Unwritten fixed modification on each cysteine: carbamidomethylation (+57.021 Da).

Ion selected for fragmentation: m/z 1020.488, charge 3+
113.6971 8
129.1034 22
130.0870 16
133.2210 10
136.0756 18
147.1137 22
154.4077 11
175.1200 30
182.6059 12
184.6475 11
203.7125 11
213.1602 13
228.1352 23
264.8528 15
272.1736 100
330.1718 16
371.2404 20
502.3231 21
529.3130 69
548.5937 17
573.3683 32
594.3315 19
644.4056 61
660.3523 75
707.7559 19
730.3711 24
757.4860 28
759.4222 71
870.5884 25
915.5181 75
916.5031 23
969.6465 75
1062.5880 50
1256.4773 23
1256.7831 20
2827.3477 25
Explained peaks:
| m/z | ion |
|---|---|
| 175.12 | y1 +R |
| 272.17 | y2 +P |
| 371.24 | y3 +V |
| 529.31 | y5 +GT |
| 660.35 | y6 +M |
| 759.42 | y7 +V |
| 915.52 | y9 +GV |
| 1062.59 | y10 +F |
| 228.14 | y4-NH3²⁺ |
| 136.08 | immonium Y |
Assignment: MLSELKDEYDDLAESEQFGVVMGTVPR picked at isotope +1 (medium) / MLSELKDEYDDLAESEQ[+0.9840]FGVVMGTVPR (very low)
Either deamidation, or the instrument picked a heavier isotope.
Protein: Protein diaphanous homolog 1 (DIAPH1, O60610) | Position in protein: 906-932 | Neutral mass: 3058.442 Da (M+1 peak)

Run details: The sample was taken from Homo sapiens. enzyme=trypsin. How were the ions fragmented? By HCD.